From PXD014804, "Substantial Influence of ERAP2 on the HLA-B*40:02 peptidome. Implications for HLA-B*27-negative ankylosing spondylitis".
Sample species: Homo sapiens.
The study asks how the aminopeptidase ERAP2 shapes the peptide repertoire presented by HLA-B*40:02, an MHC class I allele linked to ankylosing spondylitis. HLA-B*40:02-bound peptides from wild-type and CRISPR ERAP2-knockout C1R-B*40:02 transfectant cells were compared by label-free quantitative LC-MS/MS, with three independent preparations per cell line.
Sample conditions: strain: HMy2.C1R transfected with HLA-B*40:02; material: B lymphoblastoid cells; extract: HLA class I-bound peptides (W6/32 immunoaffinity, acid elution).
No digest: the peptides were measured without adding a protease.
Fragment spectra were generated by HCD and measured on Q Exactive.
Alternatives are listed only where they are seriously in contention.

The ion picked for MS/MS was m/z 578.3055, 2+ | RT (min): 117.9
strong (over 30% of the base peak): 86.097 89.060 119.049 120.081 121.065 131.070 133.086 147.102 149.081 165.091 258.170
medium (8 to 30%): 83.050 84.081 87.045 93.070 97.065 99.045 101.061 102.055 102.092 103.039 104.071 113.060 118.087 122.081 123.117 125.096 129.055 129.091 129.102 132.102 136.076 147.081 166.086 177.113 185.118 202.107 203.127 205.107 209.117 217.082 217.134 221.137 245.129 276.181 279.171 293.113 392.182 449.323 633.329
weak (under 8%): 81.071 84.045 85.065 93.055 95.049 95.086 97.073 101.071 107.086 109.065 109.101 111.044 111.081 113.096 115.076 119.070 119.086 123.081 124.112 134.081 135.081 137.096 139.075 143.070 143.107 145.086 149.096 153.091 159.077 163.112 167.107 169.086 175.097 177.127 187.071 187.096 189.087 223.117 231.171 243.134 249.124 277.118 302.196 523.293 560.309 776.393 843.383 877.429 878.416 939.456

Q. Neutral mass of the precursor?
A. Using (m/z − 1.00728) × 2, the mass is 1154.596 Da.

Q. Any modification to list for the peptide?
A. No reportable modification.

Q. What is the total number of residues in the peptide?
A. Residue count: 9.

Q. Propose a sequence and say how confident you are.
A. YEVIQPFFL
Assignment confidence: 95%
Lower-ranked matches: none in contention

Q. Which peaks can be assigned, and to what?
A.
120.081,imm(F)
86.097,imm(L/I)
132.102,y1
279.171,y2
293.113,b2
392.182,b3
136.076,imm(Y)
633.329,b5
102.055,imm(E)
84.045,imm(E-H2O)
523.293,y4
101.071,imm(Q)

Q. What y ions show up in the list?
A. y1, y2 and y4.

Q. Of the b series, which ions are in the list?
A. b2, b3 and b5.

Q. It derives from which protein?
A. Malignant fibrous histiocytoma-amplified sequence 1 (MFHAS1, Q9Y4C4), residues 484 to 492.

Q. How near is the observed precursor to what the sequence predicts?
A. The m/z should be 578.3079 in theory, so the error is -4.1 ppm.